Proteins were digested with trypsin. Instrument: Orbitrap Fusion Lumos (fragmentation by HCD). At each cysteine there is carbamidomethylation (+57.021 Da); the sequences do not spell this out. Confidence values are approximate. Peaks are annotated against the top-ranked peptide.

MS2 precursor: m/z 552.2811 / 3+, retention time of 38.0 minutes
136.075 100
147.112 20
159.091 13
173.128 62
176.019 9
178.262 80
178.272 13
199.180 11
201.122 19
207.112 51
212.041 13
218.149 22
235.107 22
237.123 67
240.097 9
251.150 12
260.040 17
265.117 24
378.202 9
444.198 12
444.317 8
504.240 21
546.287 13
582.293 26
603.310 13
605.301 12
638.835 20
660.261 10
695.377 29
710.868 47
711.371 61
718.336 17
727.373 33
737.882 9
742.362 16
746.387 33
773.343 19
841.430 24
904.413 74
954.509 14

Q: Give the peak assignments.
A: y1 147.11; y2 218.15; y5 605.30; y6 742.36; y7 841.43; y8 954.51; y9²⁺ 546.29; y12²⁺ 710.87; y13²⁺ 746.39; b2 235.11; y2-NH3 201.12; a2 207.11; imm(Y) 136.08; imm(W) 159.09; y12²⁺ M+1 711.37

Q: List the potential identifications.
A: YASELHIVHWNSAK (very strong)

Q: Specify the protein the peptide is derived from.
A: Carbonic anhydrase (CA1, A0A096MZB4, Papio anubis), residues 180 to 193.

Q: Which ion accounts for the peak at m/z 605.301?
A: The peak at m/z 605.301 belongs to y5, i.e. the last 5 residues (WNSAK), charge 1+.

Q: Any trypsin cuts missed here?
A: No.